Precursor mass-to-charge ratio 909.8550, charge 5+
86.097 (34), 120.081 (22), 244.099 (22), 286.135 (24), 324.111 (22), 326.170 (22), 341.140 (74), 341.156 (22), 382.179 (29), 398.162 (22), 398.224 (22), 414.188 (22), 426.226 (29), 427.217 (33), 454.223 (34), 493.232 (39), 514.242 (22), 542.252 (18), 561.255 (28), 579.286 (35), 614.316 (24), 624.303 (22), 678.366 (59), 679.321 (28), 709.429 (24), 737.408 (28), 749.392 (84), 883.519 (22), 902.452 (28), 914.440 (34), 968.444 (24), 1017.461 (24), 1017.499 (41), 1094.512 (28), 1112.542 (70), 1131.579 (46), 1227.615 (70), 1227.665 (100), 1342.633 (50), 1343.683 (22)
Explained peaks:
86.097 imm. L/I
120.081 imm. F
326.170 int DPI
427.217 int DPTL
579.286 b5
614.316 y10++
678.366 b6
749.392 b7
902.452 y7
1017.499 y8
1094.512 b10-H2O
1112.542 b10
1227.615 y10
1342.633 y11
Rank 1: VVHQDVAFTDPTLDSTEINVPQDILGIWVDPIDSTYQYIK
Confidence: tentative, 60%
Measured neutral mass: 4544.239 Da

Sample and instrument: Source species: Homo sapiens. The peptides come from proteins digested with trypsin. What were the spectra measured on? TripleTOF 5600.